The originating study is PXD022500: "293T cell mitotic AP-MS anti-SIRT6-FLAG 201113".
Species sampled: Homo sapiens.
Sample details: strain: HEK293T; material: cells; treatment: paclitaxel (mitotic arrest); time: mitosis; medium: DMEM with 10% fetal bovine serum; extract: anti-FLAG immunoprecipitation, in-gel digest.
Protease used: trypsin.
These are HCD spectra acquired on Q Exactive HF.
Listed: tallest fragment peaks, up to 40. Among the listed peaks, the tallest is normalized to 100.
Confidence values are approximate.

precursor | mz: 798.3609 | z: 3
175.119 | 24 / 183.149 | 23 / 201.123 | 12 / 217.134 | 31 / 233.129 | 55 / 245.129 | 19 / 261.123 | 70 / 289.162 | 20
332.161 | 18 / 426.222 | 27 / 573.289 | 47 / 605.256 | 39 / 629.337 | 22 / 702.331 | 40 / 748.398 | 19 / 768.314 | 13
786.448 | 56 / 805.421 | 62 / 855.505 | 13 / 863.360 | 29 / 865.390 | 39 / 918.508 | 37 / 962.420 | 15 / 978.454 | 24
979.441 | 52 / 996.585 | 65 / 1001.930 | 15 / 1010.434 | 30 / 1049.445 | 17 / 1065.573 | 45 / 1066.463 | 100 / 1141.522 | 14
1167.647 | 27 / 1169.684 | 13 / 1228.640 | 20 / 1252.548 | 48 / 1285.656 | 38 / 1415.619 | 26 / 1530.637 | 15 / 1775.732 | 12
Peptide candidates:
* YPIPFSSADYWSNYEFHNR [99%]
Modifications: none; Monoisotopic mass: 2392.0549 Da; Error: +2.5 ppm; Bond coverage: 14 of 18; Order taken from the database: Y1-P2, P4-F5, S6-A8
Annotated peaks:
1066.46  y8
261.12  b2
233.13  a2
979.44  y7
1252.55  y9
573.29  y4
702.33  y5
865.39  y6
605.26  int(PFSSAD)
217.13  int(PF-CO)
1010.43  y16++
426.22  y3
1415.62  y10
978.45  b9
175.12  y1
289.16  y2
245.13  int(PF)
332.16  int(PFS)
1049.45  y8-NH3
1001.93  y16-NH3++
1530.64  y11
962.42  y7-NH3
1141.52  b10
1775.73  y14